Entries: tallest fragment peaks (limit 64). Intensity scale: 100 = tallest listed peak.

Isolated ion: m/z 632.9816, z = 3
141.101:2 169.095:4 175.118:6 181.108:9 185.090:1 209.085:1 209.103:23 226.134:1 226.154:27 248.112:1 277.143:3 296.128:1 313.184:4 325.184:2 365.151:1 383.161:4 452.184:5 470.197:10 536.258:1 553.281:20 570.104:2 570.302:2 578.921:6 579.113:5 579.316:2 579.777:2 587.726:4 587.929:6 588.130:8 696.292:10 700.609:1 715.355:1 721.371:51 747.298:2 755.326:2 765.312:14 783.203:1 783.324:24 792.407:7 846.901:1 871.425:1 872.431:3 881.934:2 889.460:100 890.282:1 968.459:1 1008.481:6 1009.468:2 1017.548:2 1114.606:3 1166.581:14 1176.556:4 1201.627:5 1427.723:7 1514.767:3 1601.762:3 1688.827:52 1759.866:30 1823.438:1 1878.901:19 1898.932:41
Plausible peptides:
1. HASSSPESPKPAPAPGSHR (confidence 0.99)
Modified residues: none
Elemental formula: C80H125N27O27
Precursor mass error: -0.4 ppm
Backbone bonds with an ion: 12 of 18
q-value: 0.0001
Taxon: Homo sapiens
Observed mass: 1895.923 Da
Peak labels: 141.101 [internal PA-CO], 169.095 [internal PA], 175.118 [y(1)], 181.108 [a(2)], 185.090 [internal SP], 209.103 [b(2)], 226.154 [internal PK], 277.143 [y(5)++], 313.184 [internal SPK], 365.151 [b(4)-H2O], 383.161 [b(4)], 452.184 [b(5)-H2O], 470.197 [b(5)], 536.258 [y(5)-NH3], 553.281 [y(5)], 579.777 [b(12)-H2O++], 696.292 [b(7)], 721.371 [y(7)], 755.326 [a(8)], 765.312 [b(8)-H2O], 783.324 [b(8)], 792.407 [y(8)], 871.425 [y(18)-H2O++], 872.431 [y(9)-NH3], 889.460 [y(9)], 1017.548 [y(10)], 1114.606 [y(11)], 1176.556 [b(12)], 1201.627 [y(12)], 1427.723 [y(14)], 1514.767 [y(15)], 1688.827 [y(17)], 1759.866 [y(18)]

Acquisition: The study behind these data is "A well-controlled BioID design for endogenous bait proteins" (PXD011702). The sample was taken from Homo sapiens. Proteins were proteolysed with trypsin. Acquisition instrument: Q Exactive. Multiply charged fragments may be listed at their singly charged m/z, since the data were charge-deconvoluted.